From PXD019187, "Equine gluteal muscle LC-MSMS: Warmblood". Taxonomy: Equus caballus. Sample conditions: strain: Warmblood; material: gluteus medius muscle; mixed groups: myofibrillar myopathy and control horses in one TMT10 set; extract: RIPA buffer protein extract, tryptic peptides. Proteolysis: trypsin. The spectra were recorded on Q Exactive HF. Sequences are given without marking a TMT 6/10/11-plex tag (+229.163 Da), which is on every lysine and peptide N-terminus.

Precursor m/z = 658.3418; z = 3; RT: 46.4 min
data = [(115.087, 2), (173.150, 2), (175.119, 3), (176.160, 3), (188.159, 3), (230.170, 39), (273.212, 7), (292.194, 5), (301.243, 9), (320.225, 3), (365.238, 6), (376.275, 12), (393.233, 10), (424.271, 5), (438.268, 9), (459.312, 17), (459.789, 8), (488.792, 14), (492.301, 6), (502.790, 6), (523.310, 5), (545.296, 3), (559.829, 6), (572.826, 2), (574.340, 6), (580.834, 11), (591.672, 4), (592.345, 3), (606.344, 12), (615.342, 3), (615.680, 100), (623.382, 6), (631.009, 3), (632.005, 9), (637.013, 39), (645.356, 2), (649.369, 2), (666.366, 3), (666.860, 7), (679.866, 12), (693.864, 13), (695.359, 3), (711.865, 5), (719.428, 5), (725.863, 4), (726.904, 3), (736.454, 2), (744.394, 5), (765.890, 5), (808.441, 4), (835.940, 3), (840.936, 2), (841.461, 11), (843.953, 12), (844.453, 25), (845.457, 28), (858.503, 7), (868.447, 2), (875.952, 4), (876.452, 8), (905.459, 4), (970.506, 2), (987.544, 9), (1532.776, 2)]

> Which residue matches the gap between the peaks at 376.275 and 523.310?
The gap is 147.035, which matches methionine (M) with oxidation, residue mass 147.035.

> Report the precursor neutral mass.
1972.004 Da, calculated as (m/z − 1.00728) × 3.

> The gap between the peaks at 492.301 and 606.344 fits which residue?
A difference of 114.043 is observed; it matches asparagine (N), residue mass 114.043.

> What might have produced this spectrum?
YVNLREPSM[Oxidation]DM[Oxidation]K (confidence 0.99)

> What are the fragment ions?
376.275 y1 +K, 523.310 y2 +M[Oxidation], 393.233 b1 +Y, 492.301 b2 +V, 606.344 b3 +N, 719.428 b4 +L, 438.268 b5++ +R, 502.790 b6++ +E, 725.863 b10++, 459.312 y2-CH4SO, 574.340 y3-CH4SO, 905.459 y6-CH4SO, 858.503 b5-NH3, 987.544 b6-NH3, 365.238 a1, 637.013 prec-CH4SO+++, 230.170 whole tag